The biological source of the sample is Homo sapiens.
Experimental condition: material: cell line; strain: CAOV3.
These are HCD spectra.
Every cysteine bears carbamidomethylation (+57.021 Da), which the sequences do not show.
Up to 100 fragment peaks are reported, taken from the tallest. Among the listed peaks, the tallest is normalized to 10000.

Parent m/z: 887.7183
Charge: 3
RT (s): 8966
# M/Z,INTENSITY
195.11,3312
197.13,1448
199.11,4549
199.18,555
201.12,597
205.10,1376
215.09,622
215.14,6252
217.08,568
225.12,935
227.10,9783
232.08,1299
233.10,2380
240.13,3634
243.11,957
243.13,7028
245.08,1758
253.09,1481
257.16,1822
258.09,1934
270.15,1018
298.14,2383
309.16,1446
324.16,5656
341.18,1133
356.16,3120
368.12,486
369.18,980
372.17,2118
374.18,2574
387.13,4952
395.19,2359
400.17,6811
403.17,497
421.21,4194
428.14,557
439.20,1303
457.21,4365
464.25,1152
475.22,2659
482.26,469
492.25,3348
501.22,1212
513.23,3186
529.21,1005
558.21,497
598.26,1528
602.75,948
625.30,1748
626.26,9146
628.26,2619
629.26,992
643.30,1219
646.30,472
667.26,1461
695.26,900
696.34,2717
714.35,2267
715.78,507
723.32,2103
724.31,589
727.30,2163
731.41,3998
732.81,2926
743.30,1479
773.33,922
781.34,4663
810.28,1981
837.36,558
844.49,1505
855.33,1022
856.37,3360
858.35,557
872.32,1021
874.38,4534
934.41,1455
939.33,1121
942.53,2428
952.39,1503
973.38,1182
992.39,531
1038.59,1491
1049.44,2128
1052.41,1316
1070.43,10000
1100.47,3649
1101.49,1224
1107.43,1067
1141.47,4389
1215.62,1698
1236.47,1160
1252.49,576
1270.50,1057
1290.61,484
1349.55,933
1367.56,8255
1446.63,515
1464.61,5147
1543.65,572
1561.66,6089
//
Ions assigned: 513.23 (y4); 628.26 (y5); 872.32 (y7); 973.38 (y8); 1070.43 (y9); 1141.47 (y10); 1270.50 (y11); 1367.56 (y12); 1464.61 (y13); 732.81 (y13^2); 1561.66 (y14); 781.34 (y14^2); 243.13 (b2); 374.18 (b3); 475.22 (b4); 643.30 (b6); 714.35 (b7); 874.38 (b8); 1100.47 (b10); 1052.41 (y9-H2O); 1252.49 (y11-H2O); 1349.55 (y12-H2O); 1543.65 (y14-H2O); 225.12 (b2-H2O); 356.16 (b3-H2O); 457.21 (b4-H2O); 625.30 (b6-H2O); 696.34 (b7-H2O); 856.37 (b8-H2O); 215.14 (a2); 195.11 (int(PP)); 199.11 (int(TP)); 205.10 (int(MT-CO)); 215.09 (int(MT-H2O)); 217.08 (int(ED-CO)); 227.10 (int(PE)); 232.08 (int(AC)); 233.10 (int(MT)); 240.13 (int(PAA)); 245.08 (int(ED)); 253.09 (int(DH)); 258.09 (int(CP)); 270.15 (int(TPA)); 298.14 (int(PEA)); 324.16 (int(PEP)); 341.18 (int(TPAA)); 368.12 (int(DDH)); 387.13 (int(CPE)); 395.19 (int(PPEA)); 400.17 (int(PAAC)); 421.21 (int(PEPP)); 492.25 (int(PPPEA)); 626.26 (int(PAACPE)); 695.26 (int(PTEDDH))
First choice: ELMTPAACPEPPPEAPTEDDHDEL - 99%
Mods: only the fixed ones
Calculated mass: 2660.1258 Da
From protein: Glucosidase 2 subunit beta (PRKCSH, P14314)
Neutral mass: 2660.133 Da